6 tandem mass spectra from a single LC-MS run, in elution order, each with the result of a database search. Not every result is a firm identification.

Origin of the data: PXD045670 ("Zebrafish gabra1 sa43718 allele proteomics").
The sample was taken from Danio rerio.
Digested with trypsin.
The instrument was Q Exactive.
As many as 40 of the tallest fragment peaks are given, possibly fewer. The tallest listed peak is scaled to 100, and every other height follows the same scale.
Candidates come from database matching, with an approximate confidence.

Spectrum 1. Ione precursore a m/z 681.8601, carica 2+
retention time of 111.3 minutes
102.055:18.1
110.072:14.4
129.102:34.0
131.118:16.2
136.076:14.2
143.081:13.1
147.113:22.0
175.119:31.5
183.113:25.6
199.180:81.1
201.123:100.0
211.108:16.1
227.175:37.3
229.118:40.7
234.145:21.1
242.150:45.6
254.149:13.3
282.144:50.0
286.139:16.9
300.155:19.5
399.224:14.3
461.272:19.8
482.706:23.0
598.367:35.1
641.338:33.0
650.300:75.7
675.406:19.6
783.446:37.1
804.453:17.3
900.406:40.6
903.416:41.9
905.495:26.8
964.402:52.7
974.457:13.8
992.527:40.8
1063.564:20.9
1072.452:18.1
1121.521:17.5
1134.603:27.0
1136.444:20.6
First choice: EVAASTETIQVSK (secure)
Modifications: none; Species: Danio rerio
Annotation:
mz,ion
147.113,y1
234.145,y2
461.272,y4
675.406,y6
804.453,y7
905.495,y8
992.527,y9
1063.564,y10
1134.603,y11
229.118,b2
300.155,b3
129.102,y1-H2O
211.108,b2-H2O
282.144,b3-H2O
102.055,a1
201.123,a2
242.150,int. VAA

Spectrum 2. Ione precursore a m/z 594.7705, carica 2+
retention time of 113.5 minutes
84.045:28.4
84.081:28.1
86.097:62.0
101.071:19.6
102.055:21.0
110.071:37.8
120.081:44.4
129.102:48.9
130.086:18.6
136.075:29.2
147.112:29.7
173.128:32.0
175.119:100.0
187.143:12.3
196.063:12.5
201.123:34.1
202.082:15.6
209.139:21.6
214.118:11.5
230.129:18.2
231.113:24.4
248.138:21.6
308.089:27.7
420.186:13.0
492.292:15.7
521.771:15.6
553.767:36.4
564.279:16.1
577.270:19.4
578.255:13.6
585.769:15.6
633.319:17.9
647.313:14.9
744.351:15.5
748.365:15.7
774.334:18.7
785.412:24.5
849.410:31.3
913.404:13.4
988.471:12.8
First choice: QFTTM[+15.9949]ELM[+15.9949]R (probable)
Modifications: oxidation on M5 and oxidation on M8; Species: Danio rerio
Annotation:
mz,ion
175.119,y1
564.279,y4
913.404,y7
748.365,y6-CH4SO
849.410,y7-CH4SO
101.071,a1
248.138,a2
585.769,parent-H2O++
84.045,imm E-H2O
86.097,imm L/I
102.055,imm E
120.081,imm F

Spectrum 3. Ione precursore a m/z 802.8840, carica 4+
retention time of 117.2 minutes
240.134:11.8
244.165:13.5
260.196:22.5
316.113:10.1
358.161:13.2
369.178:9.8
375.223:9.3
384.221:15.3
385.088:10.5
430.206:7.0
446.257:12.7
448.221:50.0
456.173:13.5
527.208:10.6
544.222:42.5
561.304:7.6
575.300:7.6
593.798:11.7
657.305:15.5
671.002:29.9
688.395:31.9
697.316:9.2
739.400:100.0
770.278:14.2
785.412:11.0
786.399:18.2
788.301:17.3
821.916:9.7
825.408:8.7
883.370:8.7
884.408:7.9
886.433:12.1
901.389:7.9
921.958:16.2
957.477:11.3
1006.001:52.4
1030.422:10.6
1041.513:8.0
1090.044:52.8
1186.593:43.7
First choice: ESEAGAGDAIEPAPAAEGEAAKPEGEATKETPK (probable)
Modifications: none; Species: Danio rerio
Annotation:
mz,ion
244.165,y2
1186.593,y11
593.798,y11++
821.916,y16++
886.433,y17++
921.958,y18++
957.477,y19++
1006.001,y20++
671.002,y20+++
1041.513,y21++
1090.044,y22++
788.301,b9
901.389,b10
1030.422,b11
456.173,b5-H2O
527.208,b6-H2O
883.370,b10-H2O
240.134,int. APA
316.113,int. EGE
369.178,int. PAAE

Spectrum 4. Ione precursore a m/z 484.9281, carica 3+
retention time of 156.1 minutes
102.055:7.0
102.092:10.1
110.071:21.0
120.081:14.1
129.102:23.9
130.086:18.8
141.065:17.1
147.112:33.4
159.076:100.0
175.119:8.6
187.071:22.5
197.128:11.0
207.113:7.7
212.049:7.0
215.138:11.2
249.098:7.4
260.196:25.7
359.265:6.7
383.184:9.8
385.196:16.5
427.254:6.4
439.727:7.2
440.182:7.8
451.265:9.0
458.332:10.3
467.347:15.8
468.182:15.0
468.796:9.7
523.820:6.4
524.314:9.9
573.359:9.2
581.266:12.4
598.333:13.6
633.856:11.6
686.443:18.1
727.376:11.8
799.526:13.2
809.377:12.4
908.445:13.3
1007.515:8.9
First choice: DASDQHIIDVVLK (secure)
Modifications: none; Species: Danio rerio
Annotation:
mz,ion
147.112,y1
260.196,y2
359.265,y3
458.332,y4
573.359,y5
686.443,y6
799.526,y7
468.796,y8++
633.856,y11++
187.071,b2
129.102,y1-H2O
130.086,y1-NH3
523.820,y9-H2O++
524.314,y9-NH3++
159.076,a2
427.254,int. IDVV
468.182,int. SDQH
110.071,imm H

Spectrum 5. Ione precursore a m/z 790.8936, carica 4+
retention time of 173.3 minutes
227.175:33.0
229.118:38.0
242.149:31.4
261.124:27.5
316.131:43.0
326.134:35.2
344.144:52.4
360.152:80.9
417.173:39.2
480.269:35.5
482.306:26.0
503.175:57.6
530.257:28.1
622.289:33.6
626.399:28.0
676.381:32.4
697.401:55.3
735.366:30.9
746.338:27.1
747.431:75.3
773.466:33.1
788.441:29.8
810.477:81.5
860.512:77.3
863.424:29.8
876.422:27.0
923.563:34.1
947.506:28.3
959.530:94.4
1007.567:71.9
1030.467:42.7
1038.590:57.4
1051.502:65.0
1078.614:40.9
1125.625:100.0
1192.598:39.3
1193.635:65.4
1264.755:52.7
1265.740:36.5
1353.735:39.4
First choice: LQEYAQTTSQALTPYAETISTQLMENTK (uncertain)
Annotation:
mz,ion
622.289,y5
735.366,y6
863.424,y7
1051.502,y9
242.149,b2

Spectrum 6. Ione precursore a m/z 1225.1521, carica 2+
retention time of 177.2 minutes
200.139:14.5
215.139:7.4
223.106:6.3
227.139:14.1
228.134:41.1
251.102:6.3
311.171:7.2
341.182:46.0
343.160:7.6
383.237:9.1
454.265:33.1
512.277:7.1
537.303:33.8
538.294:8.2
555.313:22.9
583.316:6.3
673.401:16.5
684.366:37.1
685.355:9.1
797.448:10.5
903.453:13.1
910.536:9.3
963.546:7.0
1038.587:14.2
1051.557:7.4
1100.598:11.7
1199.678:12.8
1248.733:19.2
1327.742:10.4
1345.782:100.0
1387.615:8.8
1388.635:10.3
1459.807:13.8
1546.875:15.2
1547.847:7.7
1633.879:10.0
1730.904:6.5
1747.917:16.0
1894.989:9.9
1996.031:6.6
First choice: [+42.0106]-ALNLTFNSSNPPLGALLTAEHVK (probable)
Modifications: acetylation on the N-terminus; Species: Danio rerio
Annotation:
mz,ion
383.237,y3
512.277,y4
583.316,y5
684.366,y6
797.448,y7
910.536,y8
1038.587,y10
1248.733,y12
1345.782,y13
673.401,y13++
1459.807,y14
1546.875,y15
1633.879,y16
1747.917,y17
1894.989,y18
1996.031,y19
227.139,b2
341.182,b3
454.265,b4
555.313,b5
903.453,b8
963.546,y9-H2O
1730.904,y17-NH3
537.303,b5-H2O
538.294,b5-NH3
685.355,b6-NH3
200.139,int. LN-CO
215.139,int. LT
228.134,int. LN